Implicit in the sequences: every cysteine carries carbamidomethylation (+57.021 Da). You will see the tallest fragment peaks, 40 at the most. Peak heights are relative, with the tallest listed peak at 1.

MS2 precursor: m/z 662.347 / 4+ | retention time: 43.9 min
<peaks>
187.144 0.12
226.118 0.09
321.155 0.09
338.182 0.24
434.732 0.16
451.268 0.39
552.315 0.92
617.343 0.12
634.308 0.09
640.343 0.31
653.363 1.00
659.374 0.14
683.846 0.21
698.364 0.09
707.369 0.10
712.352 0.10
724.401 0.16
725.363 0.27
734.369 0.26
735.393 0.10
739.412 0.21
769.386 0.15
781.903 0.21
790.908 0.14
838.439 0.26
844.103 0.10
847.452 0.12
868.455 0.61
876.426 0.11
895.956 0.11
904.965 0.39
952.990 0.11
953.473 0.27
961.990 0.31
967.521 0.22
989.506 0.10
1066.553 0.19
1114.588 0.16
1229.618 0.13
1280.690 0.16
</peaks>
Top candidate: VGTRPEVEVFN(+0.98)HTIIDNATTLYR (confidence 98%)
Modifications: deamidation on N11 | Theoretical neutral mass: 2645.3449 Da | Explained intensity: 86% | Backbone bonds with an ion: 16 of 22 | Precursor neutral mass: 2645.359 Da | Residues whose order the peaks leave open: V1-E6, Y22-R23
Fragment ions:
338.182,y2
451.268,y3
552.315,y4
653.363,y5
724.401,y6
838.439,y7
953.473,y8
1066.553,y9
1280.690,y11
640.343,b6
739.412,b7
868.455,b8
434.732,b8++
967.521,b9
1114.588,b10
1229.618,b11
683.846,b12++
734.369,b13++
790.908,b14++
847.452,b15++
904.965,b16++
961.990,b17++
321.155,y2-NH3
707.369,y6-NH3
725.363,b13-H2O++
781.903,b14-H2O++
895.956,b16-H2O++
952.990,b17-H2O++

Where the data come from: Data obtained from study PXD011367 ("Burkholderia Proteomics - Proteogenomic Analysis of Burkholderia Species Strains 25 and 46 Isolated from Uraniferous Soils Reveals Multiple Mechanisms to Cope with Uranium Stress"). Species: Burkholderia sp. H5.7(2011). Sample details: strain: SRS-46; genome: SAMN08567954; material: cells; treatment: untreated (no uranium); dose: 0 µM uranium; time: 1 day; medium: 4 M medium with 0.04% yeast extract. Protein cleavage by trypsin. MS/MS acquired on Q Exactive.